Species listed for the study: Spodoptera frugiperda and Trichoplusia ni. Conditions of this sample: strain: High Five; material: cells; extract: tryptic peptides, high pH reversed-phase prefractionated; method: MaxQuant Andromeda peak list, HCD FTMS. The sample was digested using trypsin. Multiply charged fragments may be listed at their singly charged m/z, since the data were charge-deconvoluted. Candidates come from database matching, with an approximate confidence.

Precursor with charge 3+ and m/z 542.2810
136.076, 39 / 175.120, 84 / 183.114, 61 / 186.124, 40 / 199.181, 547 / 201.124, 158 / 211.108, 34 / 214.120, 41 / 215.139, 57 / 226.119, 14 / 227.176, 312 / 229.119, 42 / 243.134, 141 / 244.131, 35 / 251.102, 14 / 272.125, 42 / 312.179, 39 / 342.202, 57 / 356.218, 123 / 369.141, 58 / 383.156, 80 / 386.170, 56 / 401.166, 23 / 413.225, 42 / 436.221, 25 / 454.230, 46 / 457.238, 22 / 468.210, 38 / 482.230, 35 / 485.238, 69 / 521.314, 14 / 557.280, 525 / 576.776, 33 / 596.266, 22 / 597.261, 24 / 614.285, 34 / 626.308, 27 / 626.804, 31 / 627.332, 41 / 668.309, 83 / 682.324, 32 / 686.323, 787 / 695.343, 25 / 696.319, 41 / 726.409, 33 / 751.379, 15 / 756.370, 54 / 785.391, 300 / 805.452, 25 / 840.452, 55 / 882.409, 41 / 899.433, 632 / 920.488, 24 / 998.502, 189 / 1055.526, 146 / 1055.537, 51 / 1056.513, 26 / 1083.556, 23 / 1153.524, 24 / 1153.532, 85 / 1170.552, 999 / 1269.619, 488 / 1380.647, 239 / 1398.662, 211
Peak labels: 175.120: y1 | 186.124: int(VN-CO) | 199.181: a2 | 201.124: int(EV-CO) | 211.108: int(EV-H2O) | 214.120: int(VN) | 215.139: int(LE-CO) | 227.176: b2 | 229.119: int(EV) | 243.134: int(LE) | 272.125: int(VN(+0.98)G) | 312.179: y2 | 342.202: int(LEV) | 356.218: b3 | 386.170: int(N(+0.98)GVN) | 401.166: int(EVN(+0.98)G) | 413.225: y3 | 557.280: y5 | 576.776: y11-H2O++ | 626.308: y12-H2O++ | 626.804: y12-NH3++ | 627.332: b6 | 668.309: y6-H2O | 686.323: y6 | 726.409: b7 | 756.370: y14++ | 785.391: y7 | 840.452: b8 | 882.409: y8-NH3 | 899.433: y8 | 998.502: y9 | 1055.526: y10 | 1153.524: y11-NH3 | 1170.552: y11 | 1269.619: y12 | 1380.647: y13-H2O | 1398.662: y13
Match: ILEVN(+0.98)GVNVEGSTHR (secure, 98%)
Error: -0.3 ppm
Measured neutral mass: 1623.821 Da